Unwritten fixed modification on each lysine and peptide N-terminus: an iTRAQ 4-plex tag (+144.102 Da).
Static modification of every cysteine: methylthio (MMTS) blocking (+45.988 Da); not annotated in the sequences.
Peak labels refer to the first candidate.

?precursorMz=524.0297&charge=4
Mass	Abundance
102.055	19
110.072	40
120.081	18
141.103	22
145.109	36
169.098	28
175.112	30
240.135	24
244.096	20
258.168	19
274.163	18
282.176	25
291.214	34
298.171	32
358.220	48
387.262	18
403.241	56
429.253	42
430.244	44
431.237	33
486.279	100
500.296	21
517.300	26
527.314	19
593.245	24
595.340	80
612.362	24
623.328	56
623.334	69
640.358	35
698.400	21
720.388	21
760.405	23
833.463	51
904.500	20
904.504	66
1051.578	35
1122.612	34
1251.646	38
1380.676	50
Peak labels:
| m/z | ion |
|---|---|
| 358.22 | b3 |
| 429.25 | b4 |
| 486.28 | b5 |
| 623.33 | b6 |
| 720.39 | b7 |
| 833.46 | b8 |
| 904.50 | b9 |
| 1051.58 | b10 |
| 1122.61 | b11 |
| 1251.65 | b12 |
| 1380.68 | b13 |
| 595.34 | a6 |
| 240.14 | internal-PAA |
| 102.06 | imm. E |
| 110.07 | imm. H |
| 120.08 | imm. F |
| 145.11 | cleaved tag |
Match: AAAAGHPLAFAEEVAEPAAVG
How sure: probable
Molecular formula: C91[13C]3H145N24[15N]O29
Mass error: +8.9 ppm
Matched intensity: 54%
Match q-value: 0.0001
Taxon: Acidithiobacillus ferrooxidans
Residues whose order the peaks leave open: A1-A3, V14-G21

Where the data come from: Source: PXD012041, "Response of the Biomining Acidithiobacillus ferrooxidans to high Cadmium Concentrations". Sample source (organism): Acidithiobacillus ferrooxidans ATCC 53993. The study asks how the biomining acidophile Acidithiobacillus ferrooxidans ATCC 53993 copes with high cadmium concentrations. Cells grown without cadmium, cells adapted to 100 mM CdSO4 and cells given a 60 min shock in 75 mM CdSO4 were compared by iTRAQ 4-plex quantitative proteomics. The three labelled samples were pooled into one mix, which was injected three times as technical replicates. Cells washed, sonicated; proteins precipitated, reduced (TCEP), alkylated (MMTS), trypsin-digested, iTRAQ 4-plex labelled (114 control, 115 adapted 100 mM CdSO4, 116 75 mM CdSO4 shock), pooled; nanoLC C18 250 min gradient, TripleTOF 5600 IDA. Recorded for this sample: strain: ATCC 53993; material: cells; itraq mix: control (114), adapted to 100 mM CdSO4 (115), 60 min shock in 75 mM CdSO4 (116). The digesting enzyme was trypsin. Instrument of acquisition: TripleTOF 5600.